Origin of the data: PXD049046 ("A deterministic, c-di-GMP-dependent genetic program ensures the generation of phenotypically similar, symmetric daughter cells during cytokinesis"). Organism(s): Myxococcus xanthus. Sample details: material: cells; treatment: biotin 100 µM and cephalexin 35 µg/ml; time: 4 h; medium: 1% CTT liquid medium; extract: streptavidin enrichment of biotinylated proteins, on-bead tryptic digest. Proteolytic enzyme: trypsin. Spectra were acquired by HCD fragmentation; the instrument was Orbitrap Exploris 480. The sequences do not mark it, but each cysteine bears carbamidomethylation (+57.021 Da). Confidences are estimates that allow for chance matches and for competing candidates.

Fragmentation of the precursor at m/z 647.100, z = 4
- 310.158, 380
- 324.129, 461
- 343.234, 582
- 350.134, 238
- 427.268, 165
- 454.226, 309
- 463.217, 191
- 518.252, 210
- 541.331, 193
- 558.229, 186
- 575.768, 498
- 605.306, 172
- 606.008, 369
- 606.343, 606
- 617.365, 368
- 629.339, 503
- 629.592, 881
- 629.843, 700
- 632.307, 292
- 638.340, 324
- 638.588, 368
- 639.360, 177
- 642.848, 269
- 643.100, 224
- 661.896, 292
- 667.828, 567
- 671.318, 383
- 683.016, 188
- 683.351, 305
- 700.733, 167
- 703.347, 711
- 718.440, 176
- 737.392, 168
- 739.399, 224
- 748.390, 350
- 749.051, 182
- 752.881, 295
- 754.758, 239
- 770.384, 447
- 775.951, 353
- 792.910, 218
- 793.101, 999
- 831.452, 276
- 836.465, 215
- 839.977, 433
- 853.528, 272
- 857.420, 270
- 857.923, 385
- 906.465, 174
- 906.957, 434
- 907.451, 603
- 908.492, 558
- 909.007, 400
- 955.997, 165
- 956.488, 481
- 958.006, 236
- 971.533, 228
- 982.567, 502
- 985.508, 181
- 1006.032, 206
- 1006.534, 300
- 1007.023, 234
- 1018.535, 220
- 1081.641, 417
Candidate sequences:
- AHDYALVHQDIAAVVEASRPVPVK (confidence 0.99)
Molecular formula: C116H185N33O34
Share of listed intensity explained: 69%
Bond coverage: 17 of 23
Protein: Deoxyribose-phosphate aldolase (deoC, A0A7Y4IIG1)
Position in protein: 152-175
Fragment assignments:
| m/z | ion |
|---|---|
| 343.234 | y3 |
| 853.528 | y8 |
| 427.268 | y8++ |
| 982.567 | y9 |
| 1081.641 | y10 |
| 661.896 | y13++ |
| 718.440 | y14++ |
| 775.951 | y15++ |
| 839.977 | y16++ |
| 606.008 | y17+++ |
| 754.758 | y21+++ |
| 793.101 | y22+++ |
| 629.339 | y23++++ |
| 324.129 | b3 |
| 558.229 | b5 |
| 671.318 | b6 |
| 770.384 | b7 |
| 907.451 | b8 |
| 454.226 | b8++ |
| 518.252 | b9++ |
| 575.768 | b10++ |
| 632.307 | b11++ |
| 667.828 | b12++ |
| 703.347 | b13++ |
| 752.881 | b14++ |
| 683.016 | b19+++ |
| 748.390 | b21+++ |
| 617.365 | y12-H2O++ |
| 831.452 | y16-NH3++ |
| 857.923 | b16-H2O++ |
| 642.848 | prec-NH3++++ |
| 350.134 | DYA internal |
| 463.217 | DYAL internal |
| 606.343 | y17+++ iso1 |
| 629.592 | y23++++ iso1 |
| 629.843 | y23++++ iso2 |
| 643.100 | prec-NH3++++ iso1 |
| 683.351 | b19+++ iso1 |